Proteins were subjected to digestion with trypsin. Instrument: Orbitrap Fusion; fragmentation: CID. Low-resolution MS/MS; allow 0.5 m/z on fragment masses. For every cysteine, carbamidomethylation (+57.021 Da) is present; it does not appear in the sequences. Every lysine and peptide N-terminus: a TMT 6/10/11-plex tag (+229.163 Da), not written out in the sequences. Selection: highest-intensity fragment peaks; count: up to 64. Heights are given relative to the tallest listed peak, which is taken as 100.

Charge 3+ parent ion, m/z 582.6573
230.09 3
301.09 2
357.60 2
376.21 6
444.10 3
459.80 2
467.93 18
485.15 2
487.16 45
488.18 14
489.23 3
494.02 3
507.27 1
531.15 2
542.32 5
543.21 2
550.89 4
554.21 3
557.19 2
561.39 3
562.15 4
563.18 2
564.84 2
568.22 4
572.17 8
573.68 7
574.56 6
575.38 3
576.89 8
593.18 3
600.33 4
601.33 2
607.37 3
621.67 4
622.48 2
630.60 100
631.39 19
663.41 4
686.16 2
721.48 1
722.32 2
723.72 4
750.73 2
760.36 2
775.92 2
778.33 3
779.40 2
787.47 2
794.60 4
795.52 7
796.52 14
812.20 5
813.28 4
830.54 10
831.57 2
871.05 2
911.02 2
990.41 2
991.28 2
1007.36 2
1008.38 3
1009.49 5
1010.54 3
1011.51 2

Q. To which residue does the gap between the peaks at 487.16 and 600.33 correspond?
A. Measured gap 113.17 versus residue mass 113.08: a match to leucine or isoleucine (L/I).

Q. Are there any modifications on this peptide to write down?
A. None.

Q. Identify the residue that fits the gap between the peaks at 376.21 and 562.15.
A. Difference 185.94, in line with tryptophan (W) (residue mass 186.08).

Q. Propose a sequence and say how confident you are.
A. AADLPDRDTWK
Reliability: 0.99
Close rivals: none in contention

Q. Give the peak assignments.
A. 376.21 (y1), 467.93 (y5^2), 487.16 (b3), 488.18 (b3 M+1), 542.32 (b8^2), 562.15 (y2), 563.18 (y2 M+1), 572.17 (a4), 573.68 (y7^2), 600.33 (b4), 601.33 (b4 M+1), 630.60 (y8^2), 663.41 (y3), 778.33 (y4), 779.40 (y4 M+1)

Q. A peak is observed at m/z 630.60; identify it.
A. The identity of the m/z 630.60 peak is y8^2: the last 8 residues (LPDRDTWK), charge 2+.